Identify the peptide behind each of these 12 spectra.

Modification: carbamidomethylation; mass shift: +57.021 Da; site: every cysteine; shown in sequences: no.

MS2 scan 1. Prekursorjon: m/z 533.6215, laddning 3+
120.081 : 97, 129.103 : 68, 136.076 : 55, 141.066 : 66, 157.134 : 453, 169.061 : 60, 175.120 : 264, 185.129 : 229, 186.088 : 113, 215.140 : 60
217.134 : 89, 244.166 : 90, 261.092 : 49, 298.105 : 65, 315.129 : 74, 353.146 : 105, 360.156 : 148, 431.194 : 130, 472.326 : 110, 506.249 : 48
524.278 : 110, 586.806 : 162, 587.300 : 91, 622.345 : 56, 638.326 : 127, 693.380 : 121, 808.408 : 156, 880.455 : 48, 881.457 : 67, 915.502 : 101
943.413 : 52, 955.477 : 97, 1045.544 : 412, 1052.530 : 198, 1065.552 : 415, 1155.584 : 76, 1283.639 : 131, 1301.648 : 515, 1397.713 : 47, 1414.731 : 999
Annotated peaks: [(175.120, "y1 +R"), (472.326, "y4 +LAL"), (915.502, "y8"), (586.806, "y10++ +QE"), (1301.648, "y11 +E"), (1414.731, "y12 +L"), (185.129, "b2 +AL"), (1155.584, "y10-NH3"), (1283.639, "y11-H2O"), (1397.713, "y12-NH3"), (880.455, "b8-NH3"), (157.134, "a2"), (315.129, "int. QEG")]
Leading candidate: ALLEQEGRDDLALR [highly likely]

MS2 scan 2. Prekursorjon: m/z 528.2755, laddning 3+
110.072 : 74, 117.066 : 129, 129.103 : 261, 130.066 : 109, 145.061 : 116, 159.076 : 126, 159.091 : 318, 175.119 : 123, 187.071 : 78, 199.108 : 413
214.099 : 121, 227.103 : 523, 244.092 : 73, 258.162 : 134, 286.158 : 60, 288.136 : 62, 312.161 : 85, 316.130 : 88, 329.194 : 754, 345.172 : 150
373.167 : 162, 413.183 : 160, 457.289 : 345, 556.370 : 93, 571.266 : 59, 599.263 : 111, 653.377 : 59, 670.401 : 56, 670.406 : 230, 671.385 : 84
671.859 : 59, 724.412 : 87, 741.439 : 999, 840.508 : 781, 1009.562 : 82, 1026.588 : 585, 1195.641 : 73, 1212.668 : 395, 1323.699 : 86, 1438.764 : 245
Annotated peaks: [(175.119, "y1 +R"), (329.194, "y3 +PG"), (457.289, "y4 +K"), (670.401, "y6 +NV"), (741.439, "y7 +A"), (840.508, "y8 +V"), (1026.588, "y9 +W"), (1212.668, "y10 +W"), (1438.764, "y12 +PE"), (145.061, "b2 +GS"), (653.377, "y6-NH3"), (724.412, "y7-NH3"), (1009.562, "y9-NH3"), (1195.641, "y10-NH3"), (1323.699, "y11-H2O"), (117.066, "a2"), (199.108, "int. PE-CO"), (227.103, "int. PE"), (258.162, "int. WV-CO"), (286.158, "int. WV"), (288.136, "int. EW-CO"), (316.130, "int. EW"), (345.172, "int. WW-CO"), (373.167, "int. WW"), (413.183, "int. PEW"), (599.263, "int. PEWW"), (159.091, "W immonium")]
Leading candidate: GSPEWWVANVKPGR [almost certain]

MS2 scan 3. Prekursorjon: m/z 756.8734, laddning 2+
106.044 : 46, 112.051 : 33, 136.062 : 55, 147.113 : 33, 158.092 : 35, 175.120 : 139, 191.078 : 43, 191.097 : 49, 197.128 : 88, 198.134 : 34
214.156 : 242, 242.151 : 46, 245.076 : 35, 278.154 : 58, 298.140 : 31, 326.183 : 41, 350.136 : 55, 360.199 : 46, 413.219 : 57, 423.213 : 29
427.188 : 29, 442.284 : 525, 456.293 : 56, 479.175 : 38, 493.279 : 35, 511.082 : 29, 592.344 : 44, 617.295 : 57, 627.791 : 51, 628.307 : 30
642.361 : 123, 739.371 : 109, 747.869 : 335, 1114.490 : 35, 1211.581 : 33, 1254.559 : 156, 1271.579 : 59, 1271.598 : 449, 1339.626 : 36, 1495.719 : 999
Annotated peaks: [(175.120, "y1 +R"), (360.199, "y3 +QG"), (423.213, "y7++"), (1271.598, "y11"), (242.151, "b2 +QI"), (739.371, "b7"), (158.092, "y1-NH3"), (628.307, "y5-NH3"), (1254.559, "y11-NH3"), (627.791, "y11-NH3++"), (214.156, "a2"), (747.869, "precursor-H2O++"), (298.140, "int. PAE")]
Leading candidate: QIPAEEAEREQGR [highly likely]

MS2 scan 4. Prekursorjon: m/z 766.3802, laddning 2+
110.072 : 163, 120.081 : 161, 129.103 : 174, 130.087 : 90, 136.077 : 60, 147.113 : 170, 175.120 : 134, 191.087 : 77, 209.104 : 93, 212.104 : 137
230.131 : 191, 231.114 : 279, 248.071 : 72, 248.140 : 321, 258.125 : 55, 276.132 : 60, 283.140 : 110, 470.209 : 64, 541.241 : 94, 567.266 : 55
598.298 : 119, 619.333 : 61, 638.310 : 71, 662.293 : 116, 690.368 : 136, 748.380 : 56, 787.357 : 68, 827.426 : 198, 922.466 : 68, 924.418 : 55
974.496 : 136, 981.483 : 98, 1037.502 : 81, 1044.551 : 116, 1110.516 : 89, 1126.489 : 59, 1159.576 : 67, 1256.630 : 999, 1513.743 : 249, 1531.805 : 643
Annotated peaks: [(147.113, "y1 +K"), (619.333, "y5"), (690.368, "y6 +A"), (827.426, "y7 +H"), (974.496, "y8 +F"), (1159.576, "y10 +NA"), (276.132, "b2 +QF"), (129.103, "y1-H2O"), (130.087, "y1-NH3"), (258.125, "b2-H2O"), (470.209, "b4-NH3"), (541.241, "b5-NH3"), (1126.489, "b10-NH3"), (248.140, "a2"), (209.104, "int. HA"), (212.104, "int. PN"), (283.140, "int. PNA"), (567.266, "int. PNAFH"), (638.310, "int. PNAFHA"), (110.072, "H immonium"), (120.081, "F immonium")]
Leading candidate: QFPNAFHATELEK [almost certain]

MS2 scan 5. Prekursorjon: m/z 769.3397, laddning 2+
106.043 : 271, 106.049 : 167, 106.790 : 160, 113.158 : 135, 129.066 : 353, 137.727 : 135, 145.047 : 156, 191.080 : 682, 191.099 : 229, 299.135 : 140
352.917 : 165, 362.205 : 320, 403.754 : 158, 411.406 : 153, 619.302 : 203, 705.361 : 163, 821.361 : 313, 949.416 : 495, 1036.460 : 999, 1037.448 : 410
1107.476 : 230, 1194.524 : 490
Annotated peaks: [(362.205, "y3 +SQK"), (619.302, "y6 +ADA"), (821.361, "y8 +SD"), (949.416, "y10 +GA"), (1036.460, "y11 +S"), (1107.476, "y12 +A"), (1194.524, "y13 +S"), (129.066, "b2 +AG")]
Leading candidate: AGAGSSASGASDADASQK [highly likely]

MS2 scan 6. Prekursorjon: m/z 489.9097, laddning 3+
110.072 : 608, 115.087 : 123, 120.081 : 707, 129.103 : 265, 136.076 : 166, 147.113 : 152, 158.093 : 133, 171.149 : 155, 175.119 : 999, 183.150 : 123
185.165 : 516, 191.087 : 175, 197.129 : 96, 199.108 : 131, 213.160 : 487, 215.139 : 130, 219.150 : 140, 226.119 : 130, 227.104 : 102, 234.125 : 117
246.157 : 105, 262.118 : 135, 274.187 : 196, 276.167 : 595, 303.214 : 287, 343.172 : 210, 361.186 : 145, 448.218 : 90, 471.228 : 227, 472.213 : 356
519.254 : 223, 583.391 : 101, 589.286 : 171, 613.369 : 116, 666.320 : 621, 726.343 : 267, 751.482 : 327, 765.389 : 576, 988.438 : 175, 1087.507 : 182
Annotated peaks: [(175.119, "y1 +R"), (589.286, "y5"), (726.343, "y6 +H"), (988.438, "y8 +FD"), (1087.507, "y9 +V"), (158.093, "y1-NH3"), (110.072, "H immonium"), (120.081, "F immonium"), (136.076, "Y immonium")]
Leading candidate: [-17.0265]-QAVVVFDHGYHGR [highly likely]

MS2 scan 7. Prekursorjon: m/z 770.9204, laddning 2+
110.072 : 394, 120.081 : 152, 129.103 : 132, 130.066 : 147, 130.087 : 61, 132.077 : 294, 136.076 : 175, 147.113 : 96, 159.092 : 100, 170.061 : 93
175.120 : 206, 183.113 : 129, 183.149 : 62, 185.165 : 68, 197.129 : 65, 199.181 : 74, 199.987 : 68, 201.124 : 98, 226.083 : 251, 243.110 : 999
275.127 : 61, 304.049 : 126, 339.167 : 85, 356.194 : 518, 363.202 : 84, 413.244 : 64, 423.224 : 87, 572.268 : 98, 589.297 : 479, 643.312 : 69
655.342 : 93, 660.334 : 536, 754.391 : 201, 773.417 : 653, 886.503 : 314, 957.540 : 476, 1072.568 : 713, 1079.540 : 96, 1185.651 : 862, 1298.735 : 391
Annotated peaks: [(175.120, "y1 +R"), (363.202, "y3 +ST"), (589.297, "y5 +PE"), (660.334, "y6 +A"), (773.417, "y7 +L"), (886.503, "y8 +I"), (957.540, "y9 +A"), (1072.568, "y10 +D"), (1185.651, "y11 +L"), (1298.735, "y12 +I"), (243.110, "b2 +NQ"), (356.194, "b3 +I"), (655.342, "b6 +LDA"), (572.268, "y5-NH3"), (643.312, "y6-NH3"), (226.083, "b2-NH3"), (339.167, "b3-NH3"), (413.244, "int. ILDA")]
Leading candidate: NQILDAILAPESTR [almost certain]

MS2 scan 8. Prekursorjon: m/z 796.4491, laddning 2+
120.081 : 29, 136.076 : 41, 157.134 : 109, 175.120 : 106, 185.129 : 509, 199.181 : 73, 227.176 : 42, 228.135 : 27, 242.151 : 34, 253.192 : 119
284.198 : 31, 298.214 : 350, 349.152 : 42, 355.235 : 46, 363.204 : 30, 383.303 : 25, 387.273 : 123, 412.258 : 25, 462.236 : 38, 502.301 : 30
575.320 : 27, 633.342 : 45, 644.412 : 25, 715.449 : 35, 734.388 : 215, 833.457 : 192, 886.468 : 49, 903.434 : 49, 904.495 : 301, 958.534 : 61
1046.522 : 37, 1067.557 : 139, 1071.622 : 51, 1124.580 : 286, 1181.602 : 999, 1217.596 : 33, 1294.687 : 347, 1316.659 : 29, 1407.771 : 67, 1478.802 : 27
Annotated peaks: [(175.120, "y1 +R"), (387.273, "y3 +VL"), (502.301, "y4 +D"), (633.342, "y5 +M"), (734.388, "y6 +T"), (833.457, "y7 +V"), (904.495, "y8 +A"), (1067.557, "y9 +Y"), (1124.580, "y10 +G"), (1181.602, "y11 +G"), (1294.687, "y12 +L"), (1407.771, "y13 +L"), (1478.802, "y14 +A"), (185.129, "b2 +IA"), (298.214, "b3 +L"), (157.134, "a2"), (199.181, "int. LL-CO"), (227.176, "int. LL"), (228.135, "int. LGG"), (284.198, "int. LLG"), (349.152, "int. GGYA"), (355.235, "int. ALLG"), (136.076, "Y immonium")]
Leading candidate: IALLGGYAVTMDVLR [almost certain]

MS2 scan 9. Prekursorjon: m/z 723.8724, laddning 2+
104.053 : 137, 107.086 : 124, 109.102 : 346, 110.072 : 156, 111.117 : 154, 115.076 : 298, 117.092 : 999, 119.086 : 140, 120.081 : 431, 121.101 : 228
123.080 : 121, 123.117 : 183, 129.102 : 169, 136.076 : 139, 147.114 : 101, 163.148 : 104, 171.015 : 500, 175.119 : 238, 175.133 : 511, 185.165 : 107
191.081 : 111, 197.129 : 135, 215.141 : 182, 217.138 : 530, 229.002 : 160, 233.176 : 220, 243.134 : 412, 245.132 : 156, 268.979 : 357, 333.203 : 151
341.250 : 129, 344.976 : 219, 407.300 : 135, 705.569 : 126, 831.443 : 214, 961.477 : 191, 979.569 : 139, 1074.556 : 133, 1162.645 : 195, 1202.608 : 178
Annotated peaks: [(147.114, "y1 +K"), (831.443, "y7"), (1202.608, "y10 +EEI"), (245.132, "b2 +MI"), (129.102, "y1-H2O"), (217.138, "a2"), (104.053, "M immonium")]
Leading candidate: MIEEILLEAEEK [highly likely]

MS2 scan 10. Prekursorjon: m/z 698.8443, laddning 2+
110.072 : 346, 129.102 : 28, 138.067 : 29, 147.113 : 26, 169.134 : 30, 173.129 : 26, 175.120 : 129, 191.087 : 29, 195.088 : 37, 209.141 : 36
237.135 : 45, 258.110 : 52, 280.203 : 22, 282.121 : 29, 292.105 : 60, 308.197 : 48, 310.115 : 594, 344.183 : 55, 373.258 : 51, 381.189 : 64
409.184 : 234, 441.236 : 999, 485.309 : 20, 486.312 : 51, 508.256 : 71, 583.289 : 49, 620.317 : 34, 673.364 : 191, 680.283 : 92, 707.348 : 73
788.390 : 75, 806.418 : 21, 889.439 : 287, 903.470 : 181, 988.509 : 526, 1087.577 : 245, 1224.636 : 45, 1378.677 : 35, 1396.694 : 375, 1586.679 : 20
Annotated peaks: [(175.120, "y1 +R"), (373.258, "y3 +VV"), (673.364, "y6 +GQD"), (788.390, "y7 +D"), (889.439, "y8 +T"), (988.509, "y9 +V"), (1087.577, "y10 +V"), (1224.636, "y11 +H"), (310.115, "b3 +DGH"), (409.184, "b4 +V"), (508.256, "b5 +V"), (292.105, "b3-H2O"), (282.121, "a3"), (381.189, "a4"), (1396.694, "precursor"), (195.088, "int. GH"), (209.141, "int. HV-CO"), (237.135, "int. HV"), (110.072, "H immonium")]
Leading candidate: DGHVVTDGQDVVR [almost certain]

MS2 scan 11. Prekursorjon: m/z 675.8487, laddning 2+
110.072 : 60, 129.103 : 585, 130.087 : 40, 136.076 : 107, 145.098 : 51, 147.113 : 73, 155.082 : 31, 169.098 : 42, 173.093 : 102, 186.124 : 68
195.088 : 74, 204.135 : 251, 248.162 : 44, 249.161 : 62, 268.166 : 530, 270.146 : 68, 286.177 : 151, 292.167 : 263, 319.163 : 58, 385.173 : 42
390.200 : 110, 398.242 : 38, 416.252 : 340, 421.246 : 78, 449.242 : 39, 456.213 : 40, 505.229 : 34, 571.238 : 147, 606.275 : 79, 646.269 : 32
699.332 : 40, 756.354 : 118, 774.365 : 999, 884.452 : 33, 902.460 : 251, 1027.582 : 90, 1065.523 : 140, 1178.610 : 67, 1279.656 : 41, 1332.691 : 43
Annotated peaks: [(147.113, "y1 +K"), (204.135, "y2 +G"), (319.163, "y3 +D"), (390.200, "y4 +A"), (505.229, "y5 +D"), (606.275, "y6 +T"), (774.365, "y8 +PA"), (902.460, "y9 +K"), (1065.523, "y10 +Y"), (1178.610, "y11 +L"), (1279.656, "y12 +T"), (173.093, "b2 +AT"), (286.177, "b3 +L"), (449.242, "b4 +Y"), (129.103, "y1-H2O"), (130.087, "y1-NH3"), (186.124, "y2-H2O"), (756.354, "y8-H2O"), (884.452, "y9-H2O"), (155.082, "b2-H2O"), (268.166, "b3-H2O"), (145.098, "a2"), (421.246, "a4"), (169.098, "int. PA"), (270.146, "int. PAT"), (292.167, "int. YK"), (385.173, "int. PATD"), (398.242, "int. KPAT"), (456.213, "int. PATDA"), (571.238, "int. PATDAD"), (136.076, "Y immonium")]
Leading candidate: ATLYKPATDADGK [almost certain]

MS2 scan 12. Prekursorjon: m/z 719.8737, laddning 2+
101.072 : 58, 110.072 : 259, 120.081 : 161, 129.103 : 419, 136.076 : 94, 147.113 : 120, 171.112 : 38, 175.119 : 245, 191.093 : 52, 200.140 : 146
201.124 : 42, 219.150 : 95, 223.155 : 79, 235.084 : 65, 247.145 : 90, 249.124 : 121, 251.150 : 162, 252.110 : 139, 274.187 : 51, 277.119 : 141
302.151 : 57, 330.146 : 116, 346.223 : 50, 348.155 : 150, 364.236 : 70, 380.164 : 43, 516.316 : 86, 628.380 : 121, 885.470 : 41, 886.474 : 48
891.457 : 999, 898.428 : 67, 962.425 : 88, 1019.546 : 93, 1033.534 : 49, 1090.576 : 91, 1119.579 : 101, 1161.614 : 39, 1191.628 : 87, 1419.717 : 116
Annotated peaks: [(175.119, "y1 +R"), (274.187, "y2 +V"), (516.316, "y4 +EL"), (891.457, "y7 +PYD"), (1019.546, "y8 +K"), (1090.576, "y9 +A"), (1161.614, "y10 +A"), (277.119, "b2 +EF"), (348.155, "b3 +A"), (330.146, "b3-H2O"), (249.124, "a2"), (200.140, "int. AK"), (120.081, "F immonium"), (136.076, "Y immonium")]
Leading candidate: EFAAKPYDELVR picked at isotope +1 [highly likely]

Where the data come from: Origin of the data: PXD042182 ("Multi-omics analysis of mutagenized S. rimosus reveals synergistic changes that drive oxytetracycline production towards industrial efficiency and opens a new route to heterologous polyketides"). The biological material was derived from Streptomyces rimosus subsp. rimosus. For digestion, trypsin was used. Mass spectrometer used: Q Exactive HF. Multiply charged fragments may be listed at their singly charged m/z, since the data were charge-deconvoluted.